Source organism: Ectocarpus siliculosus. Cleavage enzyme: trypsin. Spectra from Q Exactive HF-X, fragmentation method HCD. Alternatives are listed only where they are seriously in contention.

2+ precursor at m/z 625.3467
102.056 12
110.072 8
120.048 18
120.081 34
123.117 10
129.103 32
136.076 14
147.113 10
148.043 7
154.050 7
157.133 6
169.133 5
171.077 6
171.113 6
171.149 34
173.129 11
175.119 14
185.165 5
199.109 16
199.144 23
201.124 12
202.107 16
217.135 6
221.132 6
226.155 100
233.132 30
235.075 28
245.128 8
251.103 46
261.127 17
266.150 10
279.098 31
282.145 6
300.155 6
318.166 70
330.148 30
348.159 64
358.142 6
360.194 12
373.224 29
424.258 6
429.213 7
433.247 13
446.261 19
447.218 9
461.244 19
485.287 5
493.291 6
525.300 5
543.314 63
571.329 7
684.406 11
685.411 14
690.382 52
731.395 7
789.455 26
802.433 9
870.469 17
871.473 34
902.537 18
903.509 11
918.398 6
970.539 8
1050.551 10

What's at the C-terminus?
It is threonine (T).

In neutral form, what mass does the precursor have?
A neutral mass of 1248.679 Da follows from (m/z − 1.00728) × 2.

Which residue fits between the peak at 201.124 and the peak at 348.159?
A gap of 147.035 fits methionine (M) with oxidation, residue mass 147.035.

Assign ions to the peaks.
318.166	y3 +PTT
446.261	y4 +K
543.314	y5 +P
690.382	y6 +F
789.455	y7 +V
902.537	y8 +I
201.124	b2 +LS
348.159	b3 +M(ox)
461.244	b4 +I
102.056	y1-H2O
300.155	y3-H2O
525.300	y5-H2O
330.148	b3-H2O
173.129	a2
433.247	a4
360.194	internal M(ox)IV
373.224	internal FPK
424.258	internal PKPT
120.081	imm F

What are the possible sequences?
LSM(ox)IVFPKPTT
Probability correct: 0.99

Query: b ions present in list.
b2, b3 and b4.

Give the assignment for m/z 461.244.
The signal at m/z 461.244 corresponds to b4, namely the first 4 residues (LSMI), charge 1+.